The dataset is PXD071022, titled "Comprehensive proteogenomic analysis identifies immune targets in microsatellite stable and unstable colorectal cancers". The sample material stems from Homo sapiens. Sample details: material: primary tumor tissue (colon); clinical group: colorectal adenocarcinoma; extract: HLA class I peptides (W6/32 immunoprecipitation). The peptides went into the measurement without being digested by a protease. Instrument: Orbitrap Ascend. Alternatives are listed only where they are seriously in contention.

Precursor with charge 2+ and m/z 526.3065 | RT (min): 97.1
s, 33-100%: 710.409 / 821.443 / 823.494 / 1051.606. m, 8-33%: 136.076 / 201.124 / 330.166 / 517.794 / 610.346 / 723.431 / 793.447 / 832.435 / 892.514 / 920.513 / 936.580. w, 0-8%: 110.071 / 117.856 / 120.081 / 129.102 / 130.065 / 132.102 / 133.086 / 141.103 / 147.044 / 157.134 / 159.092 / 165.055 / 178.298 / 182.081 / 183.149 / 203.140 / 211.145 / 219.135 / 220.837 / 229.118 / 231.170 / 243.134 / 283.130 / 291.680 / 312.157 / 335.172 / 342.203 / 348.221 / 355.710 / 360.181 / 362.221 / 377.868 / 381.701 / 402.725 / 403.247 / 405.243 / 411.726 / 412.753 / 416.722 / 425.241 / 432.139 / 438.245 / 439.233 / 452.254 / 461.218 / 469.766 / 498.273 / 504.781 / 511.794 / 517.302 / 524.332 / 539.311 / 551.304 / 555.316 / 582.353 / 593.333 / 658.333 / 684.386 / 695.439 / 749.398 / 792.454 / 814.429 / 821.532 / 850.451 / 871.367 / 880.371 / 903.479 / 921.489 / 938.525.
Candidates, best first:
1. DLLWRHVL	99%
Mods: none
Elemental formula: C50H78N14O11
Bonds covered: 7 of 7
Protein: Dolichyldiphosphatase 1 (DOLPP1, Q86YN1)
Location: 132-139
Species: Homo sapiens
Measured neutral mass: 1050.598 Da
Order not fixed by the main ion series: none
Ions assigned: y1 at 132.102, y2 at 231.170, y4 at 524.332, y5 at 710.409, y5^2+ at 355.710, y6 at 823.494, y7 at 936.580, b2 at 229.118, b3 at 342.203, b5 at 684.386, b6 at 821.443, b7 at 920.513, b7-17 at 903.479, a2 at 201.124, a6 at 793.447, a7 at 892.514, parent-18^2+ at 517.302, parent-17^2+ at 517.794, parent at 1051.606, internal-LWRH at 593.333, H immonium at 110.071, W immonium at 159.092